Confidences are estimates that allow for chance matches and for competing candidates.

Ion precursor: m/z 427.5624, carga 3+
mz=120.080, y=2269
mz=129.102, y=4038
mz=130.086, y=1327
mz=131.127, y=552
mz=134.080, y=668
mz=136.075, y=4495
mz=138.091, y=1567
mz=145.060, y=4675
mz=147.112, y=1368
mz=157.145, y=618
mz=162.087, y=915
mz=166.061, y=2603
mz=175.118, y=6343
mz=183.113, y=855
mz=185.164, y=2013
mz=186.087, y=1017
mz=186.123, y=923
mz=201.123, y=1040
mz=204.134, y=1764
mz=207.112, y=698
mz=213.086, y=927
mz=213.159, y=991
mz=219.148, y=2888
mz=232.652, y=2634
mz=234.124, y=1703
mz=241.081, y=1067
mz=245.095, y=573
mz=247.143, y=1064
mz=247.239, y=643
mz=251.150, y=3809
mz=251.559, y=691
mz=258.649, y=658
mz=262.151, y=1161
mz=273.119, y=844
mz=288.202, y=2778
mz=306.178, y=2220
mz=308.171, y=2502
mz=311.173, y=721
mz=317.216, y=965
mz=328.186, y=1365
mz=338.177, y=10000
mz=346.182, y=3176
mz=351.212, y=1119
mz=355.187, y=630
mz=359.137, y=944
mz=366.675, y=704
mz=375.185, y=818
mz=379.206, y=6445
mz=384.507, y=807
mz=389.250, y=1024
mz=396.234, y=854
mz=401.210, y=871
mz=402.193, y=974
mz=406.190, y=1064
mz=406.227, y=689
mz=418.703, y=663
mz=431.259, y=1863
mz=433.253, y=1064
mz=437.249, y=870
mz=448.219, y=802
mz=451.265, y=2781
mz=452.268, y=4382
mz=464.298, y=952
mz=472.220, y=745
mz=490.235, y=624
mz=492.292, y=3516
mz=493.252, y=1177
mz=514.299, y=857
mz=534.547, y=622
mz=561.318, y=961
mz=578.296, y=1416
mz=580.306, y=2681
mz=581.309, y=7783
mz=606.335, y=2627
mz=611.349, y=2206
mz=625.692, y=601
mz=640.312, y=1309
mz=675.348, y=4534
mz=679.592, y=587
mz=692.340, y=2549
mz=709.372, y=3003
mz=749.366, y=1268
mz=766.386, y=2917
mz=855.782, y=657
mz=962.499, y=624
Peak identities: 147.112 [y1 +K]; 204.134 [y2 +G]; 317.216 [y3 +L]; 431.259 [y4 +N]; 578.296 [y5 +M(ox)]; 675.348 [y6 +P]; 338.177 [y6(2+)]; 251.150 [b2 +IH]; 308.171 [b3 +G]; 379.206 [b4 +A]; 492.292 [b5 +I]; 606.335 [b6 +N]; 129.102 [y1-H2O]; 130.086 [y1-NH3]; 186.123 [y2-H2O]; 514.299 [y5-CH4SO]; 611.349 [y6-CH4SO]; 306.178 [y6-CH4SO(2+)]; 351.212 [a4]; 464.298 [a5]; 359.137 [int(NPM(ox))]; 472.220 [int(INPM(ox))]
Assignment: IHGAINPM(ox)NLGK
Reliability: high, 99%
Mods: oxidation on M8 | Molecular formula: C55H93N17O16S | Calculated mass: 1279.6707 Da | Precursor mass error: -4.1 ppm | Cleavages seen: 10 of 11 | Neutral mass: 1279.665 Da | Residues the ladder does not order: I1-H2

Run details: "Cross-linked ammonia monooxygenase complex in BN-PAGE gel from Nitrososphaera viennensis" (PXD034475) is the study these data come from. The sample was sourced from Nitrososphaera viennensis EN76. Experimental condition: strain: EN76; material: membrane protein complex (ammonia monooxygenase band); treatment: DSSO cross-linking; medium: freshwater medium with ammonium chloride and pyruvate, continuous culture; extract: DDM membrane extract, BN-PAGE band 7. Protease for the digest: trypsin. Instrument and fragmentation method: Q Exactive HF, HCD.